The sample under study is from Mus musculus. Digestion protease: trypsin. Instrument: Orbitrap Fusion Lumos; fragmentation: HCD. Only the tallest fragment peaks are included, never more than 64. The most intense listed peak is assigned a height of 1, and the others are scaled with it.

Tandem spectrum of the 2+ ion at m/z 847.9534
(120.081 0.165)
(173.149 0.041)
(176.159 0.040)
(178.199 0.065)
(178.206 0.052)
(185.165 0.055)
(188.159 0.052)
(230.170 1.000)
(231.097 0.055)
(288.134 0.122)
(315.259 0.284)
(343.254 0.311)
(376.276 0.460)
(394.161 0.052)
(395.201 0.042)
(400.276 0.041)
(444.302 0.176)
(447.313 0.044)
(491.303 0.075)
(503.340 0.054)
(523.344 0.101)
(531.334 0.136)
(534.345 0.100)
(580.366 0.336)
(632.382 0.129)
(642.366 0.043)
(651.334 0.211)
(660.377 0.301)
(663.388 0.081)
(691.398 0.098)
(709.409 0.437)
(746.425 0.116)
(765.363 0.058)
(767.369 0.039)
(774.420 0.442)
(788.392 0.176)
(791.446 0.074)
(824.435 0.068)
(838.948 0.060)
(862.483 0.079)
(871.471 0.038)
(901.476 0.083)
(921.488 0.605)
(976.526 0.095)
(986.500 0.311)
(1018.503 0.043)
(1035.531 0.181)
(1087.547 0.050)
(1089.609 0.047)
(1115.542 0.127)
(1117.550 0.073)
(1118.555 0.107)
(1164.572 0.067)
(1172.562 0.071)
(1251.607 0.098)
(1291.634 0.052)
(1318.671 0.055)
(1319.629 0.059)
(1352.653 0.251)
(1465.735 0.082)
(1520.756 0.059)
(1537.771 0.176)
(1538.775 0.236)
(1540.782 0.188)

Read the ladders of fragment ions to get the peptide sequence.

Taking the precursor at m/z 847.9534 with its charge of 2+, we get a neutral mass of 1693.892 Da.

y series, C-terminal end first, starting from the mass of water plus a proton (19.018):
y1 376.276: +357.258 = K(+229.16)
y2 523.344: +147.068 = F
y3 580.366: +57.022 = G
y4 709.409: +129.043 = E
y5 824.435: +115.026 = D
y6 921.488: +97.053 = P
y7 1035.531: +114.043 = N
y8 1164.572: +129.041 = E
y9 1251.607: +87.035 = S
y10 1352.653: +101.046 = T
From the final y ion to the full peptide (MH+): 342.25 = L/I with the terminal +229.16

b ions read from the N-terminal end; the starting point is a proton (1.007):
b1 343.254: +342.247 = L/I with the terminal +229.16
b2 444.302: +101.048 = T
b3 531.334: +87.032 = S
b4 660.377: +129.043 = E
b5 774.420: +114.043 = N
b6 871.471: +97.051 = P
b7 986.500: +115.029 = D
b8 1115.542: +129.042 = E
b9 1172.562: +57.020 = G
b10 1319.629: +147.067 = F
From the end of the b ladder to the whole peptide (MH+, less water): 357.26 = K(+229.16)

[+229.1629]-ITSENPDEGFK[+229.1629], calculated mass 1693.893 Da, is the peptide that was matched. The ladders do not distinguish L from I.

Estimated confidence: 0.99
Fragment ions:
120.081: immonium F
230.170: tag ion
315.259: a1
343.254: b1
376.276: y1
444.302: b2
503.340: a3
523.344: y2
531.334: b3
580.366: y3
632.382: a4
642.366: b4-H2O
660.377: b4
691.398: y4-H2O
709.409: y4
746.425: a5
774.420: b5
824.435: y5
838.948: precursor-H2O++
871.471: b6
921.488: y6
986.500: b7
1018.503: y7-NH3
1035.531: y7
1087.547: a8
1115.542: b8
1164.572: y8
1172.562: b9
1251.607: y9
1291.634: a10
1319.629: b10
1352.653: y10